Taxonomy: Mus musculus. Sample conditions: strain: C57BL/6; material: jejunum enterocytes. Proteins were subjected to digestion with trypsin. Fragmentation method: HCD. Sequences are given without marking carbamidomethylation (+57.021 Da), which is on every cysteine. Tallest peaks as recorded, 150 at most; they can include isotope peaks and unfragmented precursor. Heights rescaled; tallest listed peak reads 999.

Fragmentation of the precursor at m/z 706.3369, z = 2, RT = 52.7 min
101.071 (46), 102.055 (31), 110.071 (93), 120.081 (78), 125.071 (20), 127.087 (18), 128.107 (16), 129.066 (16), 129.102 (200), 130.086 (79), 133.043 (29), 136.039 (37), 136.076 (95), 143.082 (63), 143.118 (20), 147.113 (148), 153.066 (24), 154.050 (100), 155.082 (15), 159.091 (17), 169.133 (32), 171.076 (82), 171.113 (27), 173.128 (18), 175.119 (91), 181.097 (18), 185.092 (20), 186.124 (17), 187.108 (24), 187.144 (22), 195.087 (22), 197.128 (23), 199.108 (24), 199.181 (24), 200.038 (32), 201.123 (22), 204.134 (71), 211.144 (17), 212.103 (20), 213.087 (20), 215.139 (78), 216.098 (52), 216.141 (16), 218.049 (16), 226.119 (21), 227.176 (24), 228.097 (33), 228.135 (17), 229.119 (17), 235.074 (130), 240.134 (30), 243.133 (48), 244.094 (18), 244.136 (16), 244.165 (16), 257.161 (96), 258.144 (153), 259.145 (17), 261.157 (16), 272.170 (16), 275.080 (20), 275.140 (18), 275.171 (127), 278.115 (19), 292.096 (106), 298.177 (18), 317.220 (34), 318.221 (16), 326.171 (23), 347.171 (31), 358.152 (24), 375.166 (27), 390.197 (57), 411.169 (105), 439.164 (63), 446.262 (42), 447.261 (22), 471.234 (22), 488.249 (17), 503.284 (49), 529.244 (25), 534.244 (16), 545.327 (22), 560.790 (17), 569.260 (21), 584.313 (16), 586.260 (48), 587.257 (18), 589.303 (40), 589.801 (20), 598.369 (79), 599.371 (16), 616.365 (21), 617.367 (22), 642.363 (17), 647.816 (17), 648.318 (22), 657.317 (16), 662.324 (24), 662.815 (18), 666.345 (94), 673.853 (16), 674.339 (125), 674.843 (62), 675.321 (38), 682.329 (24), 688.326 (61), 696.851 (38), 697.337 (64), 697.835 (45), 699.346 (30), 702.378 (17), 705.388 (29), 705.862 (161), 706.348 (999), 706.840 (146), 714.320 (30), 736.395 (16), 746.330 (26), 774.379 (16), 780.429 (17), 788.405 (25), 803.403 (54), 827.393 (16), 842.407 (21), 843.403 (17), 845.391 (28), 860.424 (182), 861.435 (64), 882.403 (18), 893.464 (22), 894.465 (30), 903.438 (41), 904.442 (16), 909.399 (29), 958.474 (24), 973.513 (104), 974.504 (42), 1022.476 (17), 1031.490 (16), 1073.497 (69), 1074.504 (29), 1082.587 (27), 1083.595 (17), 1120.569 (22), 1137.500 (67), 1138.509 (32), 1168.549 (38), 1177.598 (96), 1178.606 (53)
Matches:
* SM(ox)GFIGHYLDQK (confidence 0.99)
PTMs: oxidation on M2
Chemical formula: C63H94N16O19S
Calculated monoisotopic mass: 1410.6602 Da
Backbone bonds with an ion: 11 of 11
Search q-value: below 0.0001
Taxon: Mus musculus
Observed mass: 1410.659 Da
Order not shown by the fragments: none
Labelled peaks: Imm-Q at 101.071, Imm-H at 110.071, Imm-F at 120.081, y1-H2O at 129.102, y1-NH3 at 130.086, Imm-Y at 136.076, int. IG-CO at 143.118, y1 at 147.113, b2-CH4SO at 171.076, int. IG at 171.113, int. GH at 195.087, int. LD-CO at 201.123, int. DQ-CO at 216.098, b3-CH4SO at 228.097, int. LD at 229.119, b2 at 235.074, int. DQ at 244.094, y2-H2O at 257.161, y2-NH3 at 258.144, y2-NH3 M+1 at 259.145, int. FI at 261.157, y2 at 275.171, b3 at 292.096, int. GHY at 358.152, b4-CH4SO at 375.166, y3 at 390.197, a4 at 411.169, b4 at 439.164, int. IGHY at 471.234, b5-CH4SO at 488.249, y4 at 503.284, y9^2+ at 560.790, b10^2+ at 569.260, y10^2+ at 589.303, y10^2+ M+1 at 589.801, y11^2+ at 662.815, y5 at 666.345, p-CH4SO^2+ at 674.339, p-CH4SO^2+ M+1 at 674.843, b7-CH4SO at 682.329, p-H2O^2+ at 697.337, p-H2O^2+ M+1 at 697.835, b7 at 746.330, y6 at 803.403, y7-H2O at 842.407, y7-H2O M+1 at 843.403, b8-CH4SO at 845.391, y7 at 860.424, y7 M+1 at 861.435, b8 at 909.399, b9-CH4SO at 958.474, y8 at 973.513, b9 at 1022.476, b10-CH4SO at 1073.497, b10-CH4SO M+1 at 1074.504, y9 at 1120.569, b10 at 1137.500, b10 M+1 at 1138.509, y10 at 1177.598, y10 M+1 at 1178.606